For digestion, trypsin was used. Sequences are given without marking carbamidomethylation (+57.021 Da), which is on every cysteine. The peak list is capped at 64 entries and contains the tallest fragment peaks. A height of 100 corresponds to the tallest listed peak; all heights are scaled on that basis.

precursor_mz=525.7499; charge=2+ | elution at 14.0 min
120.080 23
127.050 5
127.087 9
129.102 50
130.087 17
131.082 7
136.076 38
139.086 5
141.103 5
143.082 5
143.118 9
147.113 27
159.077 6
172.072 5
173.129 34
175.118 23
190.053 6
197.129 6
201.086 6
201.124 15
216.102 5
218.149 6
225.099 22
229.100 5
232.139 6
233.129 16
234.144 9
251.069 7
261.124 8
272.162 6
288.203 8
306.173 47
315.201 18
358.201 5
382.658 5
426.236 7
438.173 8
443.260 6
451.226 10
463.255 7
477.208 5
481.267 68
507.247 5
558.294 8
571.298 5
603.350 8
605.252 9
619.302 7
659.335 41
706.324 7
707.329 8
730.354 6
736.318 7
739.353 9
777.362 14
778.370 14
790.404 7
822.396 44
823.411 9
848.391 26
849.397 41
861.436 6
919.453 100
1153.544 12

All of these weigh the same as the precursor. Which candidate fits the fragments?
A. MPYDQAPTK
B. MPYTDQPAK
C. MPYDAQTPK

The answer is B.

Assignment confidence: 99%
Fragment assignments: 919.453 is y_8, 129.102 is y_1-H2O, 822.396 is y_7, 659.335 is y_6, 136.076 is immonium Y, 147.113 is y_1, 315.201 is y_3, 130.087 is y_1-NH3, 201.124 is y_2-NH3, 451.226 is y_8-H2O^2+, 605.252 is int PYTDQ, 558.294 is y_5, 426.236 is y_4-NH3, 218.149 is y_2, 443.260 is y_4, 229.100 is b_2